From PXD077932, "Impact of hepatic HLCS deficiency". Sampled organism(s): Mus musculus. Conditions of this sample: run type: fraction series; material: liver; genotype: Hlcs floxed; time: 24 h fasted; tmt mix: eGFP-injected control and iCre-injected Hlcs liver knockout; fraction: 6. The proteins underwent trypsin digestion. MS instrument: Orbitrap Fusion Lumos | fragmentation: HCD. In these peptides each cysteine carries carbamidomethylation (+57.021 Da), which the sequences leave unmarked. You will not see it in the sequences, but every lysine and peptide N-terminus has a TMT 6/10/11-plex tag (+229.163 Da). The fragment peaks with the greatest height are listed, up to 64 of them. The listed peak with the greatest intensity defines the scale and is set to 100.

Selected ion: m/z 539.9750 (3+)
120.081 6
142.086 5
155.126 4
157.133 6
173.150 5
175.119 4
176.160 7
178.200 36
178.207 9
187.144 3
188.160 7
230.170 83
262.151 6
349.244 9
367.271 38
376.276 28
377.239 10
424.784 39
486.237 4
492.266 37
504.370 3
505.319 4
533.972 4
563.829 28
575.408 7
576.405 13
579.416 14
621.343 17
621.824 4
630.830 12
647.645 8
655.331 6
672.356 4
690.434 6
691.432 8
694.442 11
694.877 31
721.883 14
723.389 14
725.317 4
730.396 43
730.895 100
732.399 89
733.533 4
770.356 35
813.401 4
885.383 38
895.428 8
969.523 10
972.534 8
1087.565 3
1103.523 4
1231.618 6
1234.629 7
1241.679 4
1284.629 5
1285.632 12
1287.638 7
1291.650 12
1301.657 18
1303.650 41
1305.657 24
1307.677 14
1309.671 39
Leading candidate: FDYDDKK, 99%
Precursor mass error: +0.8 ppm | Cleavages seen: 6 of 6 | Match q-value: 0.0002 | Protein match: Cytochrome P450 2E1 (Cyp2e1, Q05421) | Protein positions: 189-195 | Species: Mus musculus | Measured neutral mass: 1616.903 Da
Assigned peaks: 120.081 is imm(F), 230.170 is intact tag, 349.244 is a1, 367.271 is y2²⁺, 376.276 is y1, 377.239 is b1, 424.784 is y3²⁺, 492.266 is b2, 533.972 is precursor-H2O³⁺, 563.829 is y5²⁺, 621.343 is y6²⁺, 621.824 is b6²⁺, 655.331 is b3, 733.533 is y2, 770.356 is b4, 885.383 is b5, 1241.679 is y6